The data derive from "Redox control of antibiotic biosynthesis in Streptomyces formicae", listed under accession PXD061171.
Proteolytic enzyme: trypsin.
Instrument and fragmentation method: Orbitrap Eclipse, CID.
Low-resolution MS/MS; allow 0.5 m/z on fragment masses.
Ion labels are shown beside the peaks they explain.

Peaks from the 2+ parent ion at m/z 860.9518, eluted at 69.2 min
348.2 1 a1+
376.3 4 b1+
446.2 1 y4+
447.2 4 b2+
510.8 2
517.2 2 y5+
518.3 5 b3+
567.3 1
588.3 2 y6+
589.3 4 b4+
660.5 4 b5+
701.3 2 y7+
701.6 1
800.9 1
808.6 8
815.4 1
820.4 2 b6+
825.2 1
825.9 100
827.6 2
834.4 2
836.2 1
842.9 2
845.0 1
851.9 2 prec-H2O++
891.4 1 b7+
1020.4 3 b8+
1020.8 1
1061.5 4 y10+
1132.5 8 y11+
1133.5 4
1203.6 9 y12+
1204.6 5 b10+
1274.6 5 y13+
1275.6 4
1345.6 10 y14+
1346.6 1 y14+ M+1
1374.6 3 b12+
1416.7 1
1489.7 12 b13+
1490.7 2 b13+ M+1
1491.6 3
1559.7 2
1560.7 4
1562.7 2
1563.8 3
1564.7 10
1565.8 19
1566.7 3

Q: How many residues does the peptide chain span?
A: 15 residues long.

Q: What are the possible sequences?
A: (tmtpro)-AAAAAC(cam)AELAAVDGR
P(correct): 0.99

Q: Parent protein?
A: Probable subtilase-type protease inhibitor (sti, A0A291Q0S2), residues 75 to 89.

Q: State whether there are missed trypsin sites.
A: No.